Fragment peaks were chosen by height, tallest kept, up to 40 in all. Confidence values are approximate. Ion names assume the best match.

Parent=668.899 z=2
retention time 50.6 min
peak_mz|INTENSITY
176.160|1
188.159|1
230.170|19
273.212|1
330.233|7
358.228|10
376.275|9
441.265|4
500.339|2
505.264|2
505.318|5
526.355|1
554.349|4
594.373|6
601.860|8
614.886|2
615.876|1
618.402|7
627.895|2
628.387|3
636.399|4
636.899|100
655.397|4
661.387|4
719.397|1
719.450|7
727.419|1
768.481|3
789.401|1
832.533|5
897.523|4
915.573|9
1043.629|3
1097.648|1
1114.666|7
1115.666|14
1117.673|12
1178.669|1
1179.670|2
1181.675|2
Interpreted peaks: y1 at 376.275; y2 at 505.318; y3 at 618.402; y4 at 719.450; y5 at 832.533; b1 at 358.228; b2 at 505.264; b4 at 719.397; y6-CH4SO at 915.573; b2-CH4SO at 441.265; b3-CH4SO at 554.349; b4-CH4SO at 655.397; b5-CH4SO at 768.481; b6-CH4SO at 897.523; a1 at 330.233; p-CH4SO(2+) at 636.899; cleaved tag at 230.170
What it could be: {"(tmt)-QM(ox)LTLEK(tmt)": "almost certain, 99%"}
Theoretical neutral mass: 1335.7838 Da; Backbone bonds with an ion: 6 of 6; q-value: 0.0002; Measured neutral mass: 1335.783 Da; Residues whose order the peaks leave open: none

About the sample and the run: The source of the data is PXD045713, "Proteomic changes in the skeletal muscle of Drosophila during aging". The sample is from Drosophila melanogaster. Sample conditions: run type: fraction series; strain: w1118; material: thorax (skeletal muscle), male; mixed conditions: age 1 week and 8 weeks; fraction: 1. Digestion: trypsin. Instrument used: Orbitrap Fusion. Fragmentation used: HCD.